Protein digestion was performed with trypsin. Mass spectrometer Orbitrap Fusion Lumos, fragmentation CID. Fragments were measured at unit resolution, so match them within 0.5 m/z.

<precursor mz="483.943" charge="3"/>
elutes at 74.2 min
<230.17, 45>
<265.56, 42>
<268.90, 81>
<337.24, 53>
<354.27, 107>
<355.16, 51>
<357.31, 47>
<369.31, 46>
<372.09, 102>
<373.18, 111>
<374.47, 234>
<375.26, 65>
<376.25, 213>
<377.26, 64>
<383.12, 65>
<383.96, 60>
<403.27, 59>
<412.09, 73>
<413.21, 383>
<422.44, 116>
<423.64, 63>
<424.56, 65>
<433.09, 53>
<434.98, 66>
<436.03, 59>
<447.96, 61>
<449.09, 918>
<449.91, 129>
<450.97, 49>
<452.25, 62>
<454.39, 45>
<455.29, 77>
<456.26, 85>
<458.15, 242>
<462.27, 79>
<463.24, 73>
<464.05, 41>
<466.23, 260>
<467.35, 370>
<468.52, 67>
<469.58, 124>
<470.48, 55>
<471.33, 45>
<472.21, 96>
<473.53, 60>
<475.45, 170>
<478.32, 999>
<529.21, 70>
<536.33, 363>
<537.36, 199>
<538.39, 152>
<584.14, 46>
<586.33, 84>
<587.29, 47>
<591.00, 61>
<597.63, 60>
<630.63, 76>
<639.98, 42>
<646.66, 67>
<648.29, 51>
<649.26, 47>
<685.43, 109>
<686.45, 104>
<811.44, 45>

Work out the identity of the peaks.
376.25 [y1 +K[+229.1629]] | 536.33 [y2 +C[+57.0215]] | 268.90 [y2++] | 586.33 [b4] | 685.43 [b5 +V] | 372.09 [b6++ +G] | 422.44 [b7++ +T] | 458.15 [b8++ +A] | 455.29 [b3-H2O] | 413.21 [b7-H2O++] | 449.09 [b8-H2O++] | 478.32 [precursor-H2O+++] | 377.26 [y1 M+1]

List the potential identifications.
[+229.1629]-DGAIVGTAC[+57.0215]K[+229.1629]
How sure: fairly high, 95%
Runners-up: none